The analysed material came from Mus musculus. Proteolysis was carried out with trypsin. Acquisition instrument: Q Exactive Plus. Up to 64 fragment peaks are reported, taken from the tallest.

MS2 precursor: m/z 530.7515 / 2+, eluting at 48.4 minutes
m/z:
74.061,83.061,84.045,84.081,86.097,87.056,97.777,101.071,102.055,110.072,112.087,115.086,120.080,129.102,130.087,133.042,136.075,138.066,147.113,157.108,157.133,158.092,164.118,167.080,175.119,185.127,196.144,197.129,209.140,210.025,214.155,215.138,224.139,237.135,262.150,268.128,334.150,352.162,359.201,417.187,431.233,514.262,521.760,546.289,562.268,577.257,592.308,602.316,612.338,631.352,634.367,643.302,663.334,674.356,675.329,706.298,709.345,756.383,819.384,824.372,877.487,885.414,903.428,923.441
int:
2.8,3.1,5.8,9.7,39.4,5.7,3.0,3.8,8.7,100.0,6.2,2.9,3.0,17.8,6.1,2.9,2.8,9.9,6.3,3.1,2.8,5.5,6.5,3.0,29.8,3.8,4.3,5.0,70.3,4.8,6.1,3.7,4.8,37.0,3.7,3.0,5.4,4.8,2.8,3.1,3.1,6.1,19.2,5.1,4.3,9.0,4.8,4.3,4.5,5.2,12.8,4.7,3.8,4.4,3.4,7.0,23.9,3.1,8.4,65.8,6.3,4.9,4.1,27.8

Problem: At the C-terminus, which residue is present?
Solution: Arginine (R).

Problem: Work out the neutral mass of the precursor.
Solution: 1059.488 Da, calculated as (m/z − 1.00728) × 2.

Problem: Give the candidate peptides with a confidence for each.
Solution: HVDFQC[Carbamidomethyl]VR
Certainty: high, 99%

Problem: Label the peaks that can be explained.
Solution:
  175.12 y1 +R
  709.35 y5
  824.37 y6 +D
  923.44 y7 +V
  237.14 b2 +HV
  352.16 b3 +D
  157.11 y1-H2O
  158.09 y1-NH3
  417.19 y3-NH3
  334.15 b3-H2O
  209.14 a2
  84.05 imm. Q-NH3
  101.07 imm. Q
  110.07 imm. H
  112.09 imm. R-NH3
  120.08 imm. F
  133.04 imm. C(cam)

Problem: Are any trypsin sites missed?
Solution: Zero missed sites.

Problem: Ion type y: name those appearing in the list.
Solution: y1, y5, y6 and y7.

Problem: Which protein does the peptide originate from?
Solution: BTB/POZ domain-containing protein KCTD20 (Kctd20, Q8CDD8), residues 364 to 371.